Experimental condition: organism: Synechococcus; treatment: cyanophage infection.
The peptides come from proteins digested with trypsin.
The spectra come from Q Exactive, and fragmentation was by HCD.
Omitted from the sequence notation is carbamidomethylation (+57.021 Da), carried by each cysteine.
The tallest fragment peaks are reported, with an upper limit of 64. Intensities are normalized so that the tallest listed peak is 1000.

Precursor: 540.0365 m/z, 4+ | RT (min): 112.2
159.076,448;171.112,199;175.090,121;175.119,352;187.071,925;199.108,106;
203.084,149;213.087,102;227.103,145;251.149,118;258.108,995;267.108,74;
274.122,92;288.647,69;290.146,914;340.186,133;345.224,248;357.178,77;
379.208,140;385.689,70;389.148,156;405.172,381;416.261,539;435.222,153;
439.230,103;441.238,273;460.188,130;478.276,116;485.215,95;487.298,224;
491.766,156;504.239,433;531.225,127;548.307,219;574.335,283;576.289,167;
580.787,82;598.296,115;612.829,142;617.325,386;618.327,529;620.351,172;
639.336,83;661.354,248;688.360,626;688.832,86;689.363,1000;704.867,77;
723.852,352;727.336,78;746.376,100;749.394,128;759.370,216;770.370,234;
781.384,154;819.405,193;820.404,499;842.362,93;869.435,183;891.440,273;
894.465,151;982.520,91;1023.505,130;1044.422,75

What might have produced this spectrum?
IHAVAQESPELLVGHHYTR 99%

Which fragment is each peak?
175.119 → y1
441.238 → y11+++
661.354 → y11++
770.370 → y6
548.307 → y9++
819.405 → b8-NH3
869.435 → y7
620.351 → b6
576.289 → y4
491.766 → y8++
435.222 → y7++
612.829 → y10++
379.208 → int(HAVA)
340.186 → int(PEL)
749.394 → b7
251.149 → b2
439.230 → y3
982.520 → y8
704.867 → y12++
357.178 → y5++
385.689 → y6++
288.647 → y4++

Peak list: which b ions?
b2, b6 and b7.